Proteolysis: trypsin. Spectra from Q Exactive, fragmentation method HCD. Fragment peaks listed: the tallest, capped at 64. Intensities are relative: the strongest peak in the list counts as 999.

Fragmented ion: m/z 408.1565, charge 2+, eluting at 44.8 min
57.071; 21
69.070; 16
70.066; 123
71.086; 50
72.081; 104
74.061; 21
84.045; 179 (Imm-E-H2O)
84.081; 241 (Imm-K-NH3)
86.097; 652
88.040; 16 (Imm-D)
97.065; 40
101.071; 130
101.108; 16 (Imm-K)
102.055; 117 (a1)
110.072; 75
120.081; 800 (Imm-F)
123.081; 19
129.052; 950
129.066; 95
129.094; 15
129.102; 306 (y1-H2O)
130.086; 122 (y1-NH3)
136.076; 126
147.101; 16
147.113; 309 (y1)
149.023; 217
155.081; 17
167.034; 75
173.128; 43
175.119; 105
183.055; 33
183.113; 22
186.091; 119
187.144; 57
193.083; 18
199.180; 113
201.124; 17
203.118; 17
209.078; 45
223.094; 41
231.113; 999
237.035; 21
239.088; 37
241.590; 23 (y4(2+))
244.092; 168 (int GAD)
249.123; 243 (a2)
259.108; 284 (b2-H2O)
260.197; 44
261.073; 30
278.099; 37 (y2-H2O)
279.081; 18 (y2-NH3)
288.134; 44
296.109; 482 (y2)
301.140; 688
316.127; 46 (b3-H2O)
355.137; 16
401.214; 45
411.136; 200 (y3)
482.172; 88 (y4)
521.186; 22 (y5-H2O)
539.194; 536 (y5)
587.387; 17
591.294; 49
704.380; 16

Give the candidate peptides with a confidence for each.
EFGADC(mmts)K, 0.98

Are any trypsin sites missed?
None were missed.

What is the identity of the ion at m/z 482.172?
The identity of the m/z 482.172 peak is y4: the last 4 residues (ADCK), charge 1+.

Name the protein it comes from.
Midkine (MDK, P21741), residues 79 to 85.